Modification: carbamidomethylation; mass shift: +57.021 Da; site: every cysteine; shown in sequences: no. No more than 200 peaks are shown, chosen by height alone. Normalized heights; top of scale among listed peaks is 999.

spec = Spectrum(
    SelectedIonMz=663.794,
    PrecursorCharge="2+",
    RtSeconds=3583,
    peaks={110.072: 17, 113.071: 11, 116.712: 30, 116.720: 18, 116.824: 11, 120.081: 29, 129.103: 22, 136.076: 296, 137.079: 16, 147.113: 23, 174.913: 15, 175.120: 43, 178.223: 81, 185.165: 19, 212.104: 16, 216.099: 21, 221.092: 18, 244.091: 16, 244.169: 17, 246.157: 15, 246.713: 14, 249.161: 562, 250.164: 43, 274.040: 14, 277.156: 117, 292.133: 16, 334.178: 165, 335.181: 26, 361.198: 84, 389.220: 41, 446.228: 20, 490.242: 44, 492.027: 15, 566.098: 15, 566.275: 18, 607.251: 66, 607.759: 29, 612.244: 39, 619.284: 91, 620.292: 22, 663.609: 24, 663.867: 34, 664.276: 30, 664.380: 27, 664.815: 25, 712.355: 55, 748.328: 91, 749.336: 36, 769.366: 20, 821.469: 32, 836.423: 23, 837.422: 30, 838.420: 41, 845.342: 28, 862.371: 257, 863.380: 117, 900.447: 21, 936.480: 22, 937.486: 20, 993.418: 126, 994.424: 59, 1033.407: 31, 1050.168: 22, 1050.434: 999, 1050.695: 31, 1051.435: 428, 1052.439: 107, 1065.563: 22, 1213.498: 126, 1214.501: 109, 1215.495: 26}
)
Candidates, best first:
1. LYGMNEEEWR [very strong]
PTMs: none; Chemical formula: C58H83N15O19S; Calculated mass: 1325.5710 Da; Bonds covered: 9 of 9; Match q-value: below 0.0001; Observed mass: 1325.573 Da; Order not shown by the fragments: none
Interpreted peaks: imm Y 136.08 | imm Y+i 137.08 | y1 175.12 | internal YG 221.09 | a2 249.16 | a2+i 250.16 | b2 277.16 | b3 334.18 | b3+i 335.18 | y2 361.20 | y3 490.24 | y9^2 607.25 | y4 619.28 | y4+i 620.29 | y5 748.33 | y5+i 749.34 | y6-NH3 845.34 | y6 862.37 | y6+i 863.38 | y7 993.42 | y7+i 994.42 | y8-NH3 1033.41 | y8 1050.43 | y8+i 1051.44 | y8+2i 1052.44 | y9 1213.50 | y9+i 1214.50 | y9+2i 1215.50

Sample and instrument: The digesting enzyme was trypsin. Acquired on Orbitrap Fusion Lumos with HCD.